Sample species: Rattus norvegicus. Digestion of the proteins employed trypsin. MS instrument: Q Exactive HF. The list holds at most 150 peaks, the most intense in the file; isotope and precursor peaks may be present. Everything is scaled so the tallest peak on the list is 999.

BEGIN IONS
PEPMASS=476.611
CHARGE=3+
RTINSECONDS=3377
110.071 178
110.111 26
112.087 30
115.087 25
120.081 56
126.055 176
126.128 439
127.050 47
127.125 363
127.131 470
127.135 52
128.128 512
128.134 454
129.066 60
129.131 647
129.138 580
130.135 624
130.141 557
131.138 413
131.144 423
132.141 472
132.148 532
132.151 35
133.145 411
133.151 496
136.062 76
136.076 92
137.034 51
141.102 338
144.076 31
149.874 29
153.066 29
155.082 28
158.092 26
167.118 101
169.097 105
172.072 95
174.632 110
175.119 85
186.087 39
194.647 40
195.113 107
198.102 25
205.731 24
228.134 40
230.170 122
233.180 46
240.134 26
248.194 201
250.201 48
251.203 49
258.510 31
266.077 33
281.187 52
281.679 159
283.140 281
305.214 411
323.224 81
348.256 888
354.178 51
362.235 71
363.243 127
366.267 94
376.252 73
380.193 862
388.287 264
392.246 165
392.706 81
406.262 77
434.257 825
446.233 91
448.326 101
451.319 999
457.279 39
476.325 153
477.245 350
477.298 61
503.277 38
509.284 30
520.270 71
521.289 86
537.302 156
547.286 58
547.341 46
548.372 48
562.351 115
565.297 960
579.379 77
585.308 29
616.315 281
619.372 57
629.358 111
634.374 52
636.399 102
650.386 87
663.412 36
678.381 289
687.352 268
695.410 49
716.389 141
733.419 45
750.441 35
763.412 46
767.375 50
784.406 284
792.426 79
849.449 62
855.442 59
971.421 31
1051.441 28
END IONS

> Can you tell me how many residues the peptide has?
Length: 7 residues.

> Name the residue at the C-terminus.
Lysine, written K.

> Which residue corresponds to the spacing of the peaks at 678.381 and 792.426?
Gap: 114.045 | Match: asparagine (N) | Residue mass: 114.043

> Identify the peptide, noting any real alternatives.
(tmtpro)-EMLNGQK(tmtpro), probability 99%

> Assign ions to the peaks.
451.319 y(1)
579.379 y(2)
636.399 y(3)
750.441 y(4)
434.257 b(1)
565.297 b(2)
678.381 b(3)
792.426 b(4)
849.449 b(5)
562.351 y(2)-NH3
281.679 y(2)-NH3++
619.372 y(3)-NH3
733.419 y(4)-NH3
547.286 b(2)-H2O
406.262 a(1)
537.302 a(2)
650.386 a(3)
305.214 whole tag
126.128 reporter
127.125 reporter
127.131 reporter
127.135 reporter
128.128 reporter
128.134 reporter
129.131 reporter
129.138 reporter
130.135 reporter
130.141 reporter
131.138 reporter
131.144 reporter
132.141 reporter
132.148 reporter
132.151 reporter
133.145 reporter
133.151 reporter

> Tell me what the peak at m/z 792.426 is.
The peak at m/z 792.426 is the ion b(4), which here means the first 4 residues (EMLN), charge 1+.